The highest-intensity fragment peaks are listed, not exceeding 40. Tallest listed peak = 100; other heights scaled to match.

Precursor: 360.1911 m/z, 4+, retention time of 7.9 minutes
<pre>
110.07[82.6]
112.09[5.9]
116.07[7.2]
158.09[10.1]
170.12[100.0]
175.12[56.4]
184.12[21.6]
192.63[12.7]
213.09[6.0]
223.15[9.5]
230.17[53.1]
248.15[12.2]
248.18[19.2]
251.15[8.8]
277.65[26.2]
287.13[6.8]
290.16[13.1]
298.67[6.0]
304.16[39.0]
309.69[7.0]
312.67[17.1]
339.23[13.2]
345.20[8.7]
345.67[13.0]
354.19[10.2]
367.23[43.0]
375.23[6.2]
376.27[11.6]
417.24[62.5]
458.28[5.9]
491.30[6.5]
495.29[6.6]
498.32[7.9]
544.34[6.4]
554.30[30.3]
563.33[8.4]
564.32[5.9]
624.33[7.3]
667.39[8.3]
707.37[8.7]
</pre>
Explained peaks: 175.12 is y1, 304.16 is y2, 417.24 is y3, 554.30 is y4, 277.65 is y4++, 667.39 is y5, 367.23 is b1, 184.12 is b1++, 495.29 is b2, 248.15 is b2++, 624.33 is b3, 312.67 is b3++, 158.09 is y1-NH3, 287.13 is y2-NH3, 707.37 is b4-CH4SO, 339.23 is a1, 223.15 is int LH-CO, 251.15 is int LH, 110.07 is H immonium, 112.09 is R-NH3 immonium, 230.17 is whole tag
Best hit: (+229.16)-HQEM(+15.99)LHIER [0.99]
Modifications: a TMT 6/10/11-plex tag on the N-terminus and oxidation on M4 | Chemical formula: C58[13C]4H101N18[15N]O18S | Calculated mass: 1436.7397 Da | Explained intensity: 67% | Bond coverage: 8 of 8 | Protein: t-SNARE coiled-coil homology domain-containing protein (CTHT_0048070, G0SAW9)

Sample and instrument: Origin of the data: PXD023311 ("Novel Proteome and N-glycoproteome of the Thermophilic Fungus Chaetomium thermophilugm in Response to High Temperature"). The sample comes from Thermochaetoides thermophila. Experimental condition: strain: CGMCC 3.17990; material: mycelium; medium: CCM medium; time: 3 days growth; temperature: 30, 50 and 55 °C mixed in one TMT set; fraction: 11. Proteins were digested with trypsin. Mass spectrometer Q Exactive Plus, fragmentation HCD.